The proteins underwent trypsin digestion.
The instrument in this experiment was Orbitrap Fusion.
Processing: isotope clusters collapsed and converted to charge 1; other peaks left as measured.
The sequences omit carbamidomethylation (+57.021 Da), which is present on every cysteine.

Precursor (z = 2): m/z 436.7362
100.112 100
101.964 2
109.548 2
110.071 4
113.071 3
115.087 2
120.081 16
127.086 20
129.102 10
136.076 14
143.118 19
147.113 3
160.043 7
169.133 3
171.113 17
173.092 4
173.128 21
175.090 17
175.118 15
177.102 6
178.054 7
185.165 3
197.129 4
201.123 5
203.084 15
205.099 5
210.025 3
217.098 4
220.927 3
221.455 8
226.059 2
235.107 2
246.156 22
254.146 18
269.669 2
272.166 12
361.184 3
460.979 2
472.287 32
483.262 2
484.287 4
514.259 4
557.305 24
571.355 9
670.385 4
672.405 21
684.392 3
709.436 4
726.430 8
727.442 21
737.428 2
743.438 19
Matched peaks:
y1	175.118
y2	246.156
y3	361.184
y5	557.305
y6	670.385
b2	203.084
a2	175.090
Match: AMLPVDAR
Chance of being right: 98%
PTMs: none
Chemical formula: C37H65N11O11S
Mass error: -0.8 ppm
Share of listed intensity explained: 18%
Cleavages seen: 5 of 7
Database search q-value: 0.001
Neutral mass: 871.458 Da
Order not shown by the fragments: A1-M2, P4-V5